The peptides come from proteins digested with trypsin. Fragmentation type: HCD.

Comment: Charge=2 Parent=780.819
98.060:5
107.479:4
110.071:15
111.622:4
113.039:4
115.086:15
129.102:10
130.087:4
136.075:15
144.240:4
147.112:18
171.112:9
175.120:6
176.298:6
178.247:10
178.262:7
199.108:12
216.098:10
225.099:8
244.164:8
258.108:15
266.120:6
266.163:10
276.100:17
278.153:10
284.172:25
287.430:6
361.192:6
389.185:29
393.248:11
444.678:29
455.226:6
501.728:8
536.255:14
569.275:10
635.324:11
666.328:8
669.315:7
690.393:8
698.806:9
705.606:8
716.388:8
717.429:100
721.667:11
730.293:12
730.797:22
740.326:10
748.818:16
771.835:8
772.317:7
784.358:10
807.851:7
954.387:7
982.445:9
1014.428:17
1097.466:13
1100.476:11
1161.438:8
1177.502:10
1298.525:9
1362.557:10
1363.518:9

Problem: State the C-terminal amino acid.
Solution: Lysine, i.e. K.

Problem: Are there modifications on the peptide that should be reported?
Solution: Yes, it has oxidation on M5.

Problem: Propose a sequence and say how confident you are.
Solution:
  TPSNM(ox)DDNTSGFMK 0.99

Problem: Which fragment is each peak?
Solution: {"147.11": "y1 +K", "278.15": "y2 +M", "569.28": "y5 +SGF", "784.36": "y7 +NT", "1014.43": "y9 +DD", "1161.44": "y10 +M(ox)", "730.29": "y13^2 +PSN", "199.11": "b2 +TP", "129.10": "y1-18", "130.09": "y1-17", "1298.53": "y12-64", "171.11": "a2", "748.82": "precursor-64^2"}

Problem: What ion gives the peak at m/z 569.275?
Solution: The peak at m/z 569.275 comes from y5, that is, the last 5 residues (SGFMK), charge 1+.

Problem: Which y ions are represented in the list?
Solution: y1, y2, y5, y7, y9, y10 and y13.

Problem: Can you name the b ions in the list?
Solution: b2.